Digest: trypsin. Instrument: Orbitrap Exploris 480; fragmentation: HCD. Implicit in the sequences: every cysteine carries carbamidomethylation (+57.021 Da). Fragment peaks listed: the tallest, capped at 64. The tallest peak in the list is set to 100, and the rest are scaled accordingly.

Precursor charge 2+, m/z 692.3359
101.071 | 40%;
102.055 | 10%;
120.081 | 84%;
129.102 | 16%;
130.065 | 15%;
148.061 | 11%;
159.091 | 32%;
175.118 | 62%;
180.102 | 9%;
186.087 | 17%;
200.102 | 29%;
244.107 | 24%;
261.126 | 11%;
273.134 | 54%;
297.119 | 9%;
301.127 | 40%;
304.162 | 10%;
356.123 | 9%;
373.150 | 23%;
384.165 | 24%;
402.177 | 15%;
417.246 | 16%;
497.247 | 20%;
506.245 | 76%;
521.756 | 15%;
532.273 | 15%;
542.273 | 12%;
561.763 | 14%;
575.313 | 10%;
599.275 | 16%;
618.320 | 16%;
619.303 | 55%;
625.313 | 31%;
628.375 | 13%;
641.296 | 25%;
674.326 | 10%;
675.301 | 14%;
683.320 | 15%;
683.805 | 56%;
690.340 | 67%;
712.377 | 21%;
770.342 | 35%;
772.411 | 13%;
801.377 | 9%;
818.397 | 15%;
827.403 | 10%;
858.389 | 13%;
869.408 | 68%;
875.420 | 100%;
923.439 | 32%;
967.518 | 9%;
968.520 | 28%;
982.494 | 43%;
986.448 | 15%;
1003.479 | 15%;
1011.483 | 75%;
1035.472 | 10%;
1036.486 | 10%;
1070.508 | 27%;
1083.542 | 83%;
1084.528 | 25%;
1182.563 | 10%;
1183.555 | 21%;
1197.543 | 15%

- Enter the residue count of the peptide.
  The peptide is 11 residues long.

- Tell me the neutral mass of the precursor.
  The neutral mass is 1382.657 Da, from (m/z − 1.00728) × 2.

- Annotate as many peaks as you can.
  102.055 E immonium | 159.091 W immonium | 175.118 y1 | 273.134 a2 | 301.127 b2 | 384.165 b3-H2O | 402.177 b3 | 497.247 b4-H2O | 542.273 y9++ | 641.296 y5 | 770.342 y6 | 869.408 y7 | 982.494 y8 | 1083.542 y9

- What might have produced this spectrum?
  NWTIVEHDVDR (0.99)
Another precursor seems to contribute: IM[+15.9949]VHQPSGGFQGQASDIER (3+, m/z 691.66): 261.126 b2 | 304.162 y2 | 417.246 y3 | 532.273 y4 | 619.303 y5 | 625.313 b5 | 690.340 y6 | 818.397 y7 | 875.420 y8 | 923.439 b9 | 1003.479 y9 | 1070.508 b10